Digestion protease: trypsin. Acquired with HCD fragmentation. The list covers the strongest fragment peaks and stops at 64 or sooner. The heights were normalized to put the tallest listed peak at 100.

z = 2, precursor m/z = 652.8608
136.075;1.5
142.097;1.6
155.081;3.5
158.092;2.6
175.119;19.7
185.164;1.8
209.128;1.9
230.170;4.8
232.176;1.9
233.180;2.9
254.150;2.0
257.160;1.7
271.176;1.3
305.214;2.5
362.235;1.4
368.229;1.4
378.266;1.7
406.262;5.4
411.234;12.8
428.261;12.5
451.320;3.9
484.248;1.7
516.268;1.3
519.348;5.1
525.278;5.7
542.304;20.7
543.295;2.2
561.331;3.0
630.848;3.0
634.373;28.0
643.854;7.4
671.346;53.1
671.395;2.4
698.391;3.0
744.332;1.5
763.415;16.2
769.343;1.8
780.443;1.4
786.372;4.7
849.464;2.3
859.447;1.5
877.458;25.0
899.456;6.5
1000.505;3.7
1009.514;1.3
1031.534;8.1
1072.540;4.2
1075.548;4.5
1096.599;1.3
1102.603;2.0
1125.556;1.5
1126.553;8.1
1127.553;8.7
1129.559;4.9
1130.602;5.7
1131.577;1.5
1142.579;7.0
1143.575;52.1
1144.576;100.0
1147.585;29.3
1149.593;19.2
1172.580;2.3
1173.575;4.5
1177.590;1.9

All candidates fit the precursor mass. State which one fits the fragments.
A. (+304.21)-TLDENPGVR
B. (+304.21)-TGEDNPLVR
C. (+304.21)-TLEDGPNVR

Option A.

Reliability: 99%
Fragment annotation:
175.119  y1 +R
428.261  y4 +PGV
542.304  y5 +N
671.346  y6 +E
786.372  y7 +D
899.456  y8 +L
406.262  b1 +(+304.21)-T
519.348  b2 +L
634.373  b3 +D
763.415  b4 +E
877.458  b5 +N
1031.534  b7 +PG
1130.602  b8 +V
158.092  y1-NH3
257.160  y2-NH3
411.234  y4-NH3
525.278  y5-NH3
769.343  y7-NH3
859.447  b5-H2O
378.266  a1
849.464  a5
1102.603  a8
643.854  precursor-H2O++
155.081  internal PG
254.150  internal PGV
305.214  tag ion